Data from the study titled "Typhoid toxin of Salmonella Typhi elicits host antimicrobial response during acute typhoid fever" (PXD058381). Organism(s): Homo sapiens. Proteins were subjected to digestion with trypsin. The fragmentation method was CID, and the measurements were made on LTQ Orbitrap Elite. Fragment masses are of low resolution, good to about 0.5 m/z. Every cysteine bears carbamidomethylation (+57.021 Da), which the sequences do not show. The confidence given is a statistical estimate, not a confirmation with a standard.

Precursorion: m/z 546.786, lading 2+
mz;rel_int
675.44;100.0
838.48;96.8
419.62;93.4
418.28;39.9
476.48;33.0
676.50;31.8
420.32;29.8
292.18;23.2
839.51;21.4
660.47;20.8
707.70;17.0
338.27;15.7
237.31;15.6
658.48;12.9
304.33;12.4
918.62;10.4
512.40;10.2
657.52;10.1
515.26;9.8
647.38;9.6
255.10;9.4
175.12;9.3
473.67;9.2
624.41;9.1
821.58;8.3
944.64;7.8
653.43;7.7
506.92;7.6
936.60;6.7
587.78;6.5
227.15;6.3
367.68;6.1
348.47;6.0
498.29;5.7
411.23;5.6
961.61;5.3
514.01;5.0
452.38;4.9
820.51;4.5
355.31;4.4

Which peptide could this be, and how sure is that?
[+27.9949]-IIYKENER
Estimated confidence: 85%
Other possibilities: something unlisted (confidence 15%)

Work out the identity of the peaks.
175.12: y_1 | 227.15: a_2 | 237.31: b_2-H2O | 255.10: b_2 | 304.33: y_2 | 338.27: y_5 2+ or b_5 2+ | 418.28: y_3 or b_3 | 419.62: y_6 2+ | 476.48: y_7 2+ | 657.52: b_5-H2O | 658.48: b_5-NH3 or y_5-NH3 | 675.44: y_5 | 676.50: y_5 13C | 820.51: y_6-H2O | 838.48: y_6 | 839.51: y_6 13C | 918.62: b_7